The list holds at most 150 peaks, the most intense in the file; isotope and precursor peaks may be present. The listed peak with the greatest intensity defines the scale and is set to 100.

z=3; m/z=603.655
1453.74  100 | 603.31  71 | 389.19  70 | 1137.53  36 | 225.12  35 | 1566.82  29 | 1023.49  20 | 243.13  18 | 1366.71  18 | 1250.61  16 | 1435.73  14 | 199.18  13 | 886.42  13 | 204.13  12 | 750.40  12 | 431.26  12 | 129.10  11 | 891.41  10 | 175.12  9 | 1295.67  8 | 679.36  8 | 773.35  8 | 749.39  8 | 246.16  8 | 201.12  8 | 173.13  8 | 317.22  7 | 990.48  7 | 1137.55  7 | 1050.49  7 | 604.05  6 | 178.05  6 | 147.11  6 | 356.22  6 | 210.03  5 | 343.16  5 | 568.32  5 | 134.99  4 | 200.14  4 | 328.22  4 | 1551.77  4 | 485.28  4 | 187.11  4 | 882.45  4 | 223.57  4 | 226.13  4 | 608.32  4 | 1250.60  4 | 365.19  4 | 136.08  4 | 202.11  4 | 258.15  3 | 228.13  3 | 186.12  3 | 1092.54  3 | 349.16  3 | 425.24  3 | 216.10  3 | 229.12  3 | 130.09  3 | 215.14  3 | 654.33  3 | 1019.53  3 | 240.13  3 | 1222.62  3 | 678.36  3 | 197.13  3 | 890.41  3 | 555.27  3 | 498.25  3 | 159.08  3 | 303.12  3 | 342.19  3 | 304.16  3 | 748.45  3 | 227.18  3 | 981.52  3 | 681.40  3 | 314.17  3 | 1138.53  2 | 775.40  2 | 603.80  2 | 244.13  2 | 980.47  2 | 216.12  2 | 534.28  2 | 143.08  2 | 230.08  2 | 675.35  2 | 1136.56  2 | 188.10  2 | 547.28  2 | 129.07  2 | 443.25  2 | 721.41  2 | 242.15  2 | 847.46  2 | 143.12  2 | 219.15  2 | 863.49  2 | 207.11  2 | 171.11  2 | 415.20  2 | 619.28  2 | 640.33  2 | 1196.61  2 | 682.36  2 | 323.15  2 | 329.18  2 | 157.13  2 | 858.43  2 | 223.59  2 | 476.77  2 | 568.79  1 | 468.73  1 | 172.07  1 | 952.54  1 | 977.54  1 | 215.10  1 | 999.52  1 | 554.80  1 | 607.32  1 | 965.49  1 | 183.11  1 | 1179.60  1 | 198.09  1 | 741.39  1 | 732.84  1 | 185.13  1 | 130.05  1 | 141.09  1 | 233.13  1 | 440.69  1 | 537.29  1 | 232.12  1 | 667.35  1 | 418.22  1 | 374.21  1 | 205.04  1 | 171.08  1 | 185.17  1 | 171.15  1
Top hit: (ac)-SLISAVEDRDIHNIGK - high
Monoisotopic mass: 1807.9428 Da; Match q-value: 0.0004; Organism: Saccharomyces cerevisiae
What each peak is: 1453.74 is y(13); 225.12 is b(2)-18; 1566.82 is y(14); 243.13 is b(2); 1366.71 is y(12); 1435.73 is y(13)-18; 199.18 is int LI-28; 204.13 is y(2); 431.26 is y(4); 129.10 is y(1)-18; 1295.67 is y(11); 201.12 is int IS; 173.13 is int IS-28; 317.22 is y(3); 147.11 is y(1); 356.22 is b(3); 568.32 is y(5); 200.14 is int NI-28; 328.22 is a(3); 187.11 is y(2)-17; 226.13 is b(2)-18+i; 365.19 is int IHN; 258.15 is int SAV; 228.13 is int NI; 186.12 is y(2)-18; 425.24 is b(4)-18; 229.12 is int VE; 130.09 is y(1)-17; 215.14 is a(2); 240.13 is int SAV-18; 159.08 is int SA; 227.18 is int LI; 681.40 is y(6); 775.40 is y(14)-17^2; 244.13 is b(2)+i; 534.28 is y(9)^2; 675.35 is y(12)-17^2; 443.25 is b(4); 143.12 is int AV-28; 171.11 is int AV; 1196.61 is y(10); 476.77 is y(8)^2; 952.54 is y(8); 183.11 is int IS-18; 130.05 is b(1)

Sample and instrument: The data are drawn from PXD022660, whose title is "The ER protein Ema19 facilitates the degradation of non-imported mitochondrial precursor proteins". The study's record names Chlamydomonas reinhardtii and Saccharomyces cerevisiae. Experimental condition: material: cell lysate; medium: full medium with 2% glucose; extract: GFP-Trap co-immunoprecipitation, on-bead tryptic digest. Digestion of the proteins employed trypsin. The instrument used was Q Exactive HF. Fragment peaks have been charge-reduced to 1+ wherever their charge could be determined.